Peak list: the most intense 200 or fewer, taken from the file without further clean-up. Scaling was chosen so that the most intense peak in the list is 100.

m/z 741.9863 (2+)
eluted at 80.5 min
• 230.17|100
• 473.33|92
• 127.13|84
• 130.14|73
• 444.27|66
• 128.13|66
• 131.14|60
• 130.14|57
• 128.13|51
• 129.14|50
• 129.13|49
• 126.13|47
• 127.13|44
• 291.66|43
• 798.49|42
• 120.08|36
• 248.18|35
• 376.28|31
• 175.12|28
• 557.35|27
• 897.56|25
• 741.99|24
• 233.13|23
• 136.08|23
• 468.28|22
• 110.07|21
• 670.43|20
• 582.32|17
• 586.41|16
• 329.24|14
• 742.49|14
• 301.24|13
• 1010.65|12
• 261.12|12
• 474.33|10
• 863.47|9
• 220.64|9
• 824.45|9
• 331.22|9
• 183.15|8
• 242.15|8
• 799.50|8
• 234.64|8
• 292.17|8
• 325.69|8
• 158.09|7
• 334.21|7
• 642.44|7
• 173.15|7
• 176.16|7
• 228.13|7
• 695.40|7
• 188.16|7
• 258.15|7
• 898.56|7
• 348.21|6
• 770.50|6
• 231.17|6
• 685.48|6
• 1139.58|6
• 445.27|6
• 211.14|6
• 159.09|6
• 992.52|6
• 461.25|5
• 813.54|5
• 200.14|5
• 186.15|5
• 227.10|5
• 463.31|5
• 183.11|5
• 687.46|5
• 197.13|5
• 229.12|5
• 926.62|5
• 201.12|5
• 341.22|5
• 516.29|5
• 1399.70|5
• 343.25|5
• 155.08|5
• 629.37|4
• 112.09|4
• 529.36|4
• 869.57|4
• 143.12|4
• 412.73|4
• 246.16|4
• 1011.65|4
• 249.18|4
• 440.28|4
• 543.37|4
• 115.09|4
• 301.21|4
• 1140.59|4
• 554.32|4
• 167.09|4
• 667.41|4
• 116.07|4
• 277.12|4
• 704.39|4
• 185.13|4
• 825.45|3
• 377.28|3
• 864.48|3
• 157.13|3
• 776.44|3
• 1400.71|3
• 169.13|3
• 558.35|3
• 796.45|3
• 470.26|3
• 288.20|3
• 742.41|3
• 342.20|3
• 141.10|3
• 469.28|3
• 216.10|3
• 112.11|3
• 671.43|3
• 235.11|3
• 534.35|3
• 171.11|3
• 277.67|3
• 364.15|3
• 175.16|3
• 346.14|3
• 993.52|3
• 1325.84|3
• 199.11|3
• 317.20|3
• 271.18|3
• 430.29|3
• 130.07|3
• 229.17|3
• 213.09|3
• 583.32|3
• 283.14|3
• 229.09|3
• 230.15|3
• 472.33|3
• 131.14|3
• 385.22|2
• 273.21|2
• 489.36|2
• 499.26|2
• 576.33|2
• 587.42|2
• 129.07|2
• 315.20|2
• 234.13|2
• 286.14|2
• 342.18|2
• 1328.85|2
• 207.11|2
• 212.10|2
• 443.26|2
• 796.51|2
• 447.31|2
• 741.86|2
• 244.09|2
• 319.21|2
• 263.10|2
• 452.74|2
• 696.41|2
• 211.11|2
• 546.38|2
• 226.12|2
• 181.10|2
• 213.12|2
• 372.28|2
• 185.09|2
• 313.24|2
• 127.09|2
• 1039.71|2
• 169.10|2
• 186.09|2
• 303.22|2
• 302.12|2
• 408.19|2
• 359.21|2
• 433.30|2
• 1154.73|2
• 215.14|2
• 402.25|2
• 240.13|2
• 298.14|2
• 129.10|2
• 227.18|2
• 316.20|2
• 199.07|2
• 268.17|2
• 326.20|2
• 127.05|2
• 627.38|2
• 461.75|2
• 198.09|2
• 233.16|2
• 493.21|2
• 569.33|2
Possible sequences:
1. [TMT6plex]-VDILQVLPK[TMT6plex] | near certain, 99%
Mods: a TMT 6/10/11-plex tag on the N-terminus and a TMT 6/10/11-plex tag on K9 | Mass error: -0.4 ppm | Share of listed intensity explained: 61% | Cleavages seen: 8 of 8 | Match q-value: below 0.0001 | Protein's organism: Synechococcus elongatus | Measured neutral mass: 1481.958 Da | Stretches of unproven order: none
Peak labels: reporter ion = 126.13 | reporter ion = 127.13 | reporter ion = 127.13 | reporter ion = 128.13 | reporter ion = 128.13 | reporter ion = 129.13 | reporter ion = 129.14 | reporter ion = 130.14 | reporter ion = 130.14 | reporter ion = 131.14 | reporter ion = 131.14 | intact tag = 230.17 | intact tag M+1 = 231.17 | a1 = 301.24 | b1 = 329.24 | int(LQV) = 341.22 | int(DIL) = 342.20 | y1 = 376.28 | y1 M+1 = 377.28 | b2 = 444.27 | b2 M+1 = 445.27 | int(DILQ) = 470.26 | y2 = 473.33 | y2 M+1 = 474.33 | a3 = 529.36 | b3 = 557.35 | b3 M+1 = 558.35 | y3 = 586.41 | y3 M+1 = 587.42 | a4 = 642.44 | b4 = 670.43 | b4 M+1 = 671.43 | y4 = 685.48 | precursor++ = 741.99 | precursor++ M+1 = 742.49 | a5 = 770.50 | y5-NH3 = 796.51 | b5 = 798.49 | b5 M+1 = 799.50 | y5 = 813.54 | a6 = 869.57 | b6 = 897.56 | b6 M+1 = 898.56 | y6 = 926.62 | b7 = 1010.65 | b7 M+1 = 1011.65 | y7 = 1039.71 | y8 = 1154.73
Probably mixed in: [TMT6plex]-THNLEPYFESFINNLR [z=3] - y1 = 175.12 | y2 = 288.20 | y3 = 402.25 | b2 = 468.28 | y4 = 516.29 | b3 = 582.32 | y5 = 629.37 | b4 = 695.40 | y6 = 776.44 | b5 = 824.45 | y7 = 863.47 | y8 = 992.52 | y9 = 1139.58 | y11 = 1399.70

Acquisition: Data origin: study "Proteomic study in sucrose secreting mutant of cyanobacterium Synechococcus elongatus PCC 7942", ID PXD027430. Sample from Synechococcus elongatus PCC 7942 = FACHB-805. Experimental condition: strain: PCC 7942. Proteins were cut into peptides with trypsin. MS used: Q Exactive HF.